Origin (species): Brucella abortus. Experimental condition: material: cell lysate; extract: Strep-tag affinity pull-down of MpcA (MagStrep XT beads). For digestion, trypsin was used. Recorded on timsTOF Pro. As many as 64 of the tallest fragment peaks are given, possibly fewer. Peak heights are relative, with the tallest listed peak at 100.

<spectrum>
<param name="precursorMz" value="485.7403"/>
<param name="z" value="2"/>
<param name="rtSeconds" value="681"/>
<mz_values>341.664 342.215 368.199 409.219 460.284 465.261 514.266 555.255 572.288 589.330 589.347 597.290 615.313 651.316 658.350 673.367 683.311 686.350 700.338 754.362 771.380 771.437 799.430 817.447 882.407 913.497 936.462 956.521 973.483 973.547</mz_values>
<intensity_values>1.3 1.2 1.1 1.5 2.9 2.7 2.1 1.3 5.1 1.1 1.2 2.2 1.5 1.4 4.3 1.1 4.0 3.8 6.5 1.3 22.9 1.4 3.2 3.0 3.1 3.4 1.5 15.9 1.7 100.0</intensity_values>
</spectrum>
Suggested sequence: AQAQYYAR
Probability: 0.99
Modified residues: none | Elemental formula: C43H63N13O13 | Calculated monoisotopic mass: 969.4668 Da | Bond coverage: 4 of 7 | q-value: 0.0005 | Protein match: Aminotransferase (BruAb1_1276, Q57CM1) | Observed mass: 969.466 Da | Residues whose order the peaks leave open: A1-Q2, Y6-R8
Explained peaks: 771.380 is y(6); 700.338 is y(5); 572.288 is y(4); 683.311 is y(5)-NH3; 882.407 is y(7)-NH3; 409.219 is y(3); 555.255 is y(4)-NH3; 754.362 is y(6)-NH3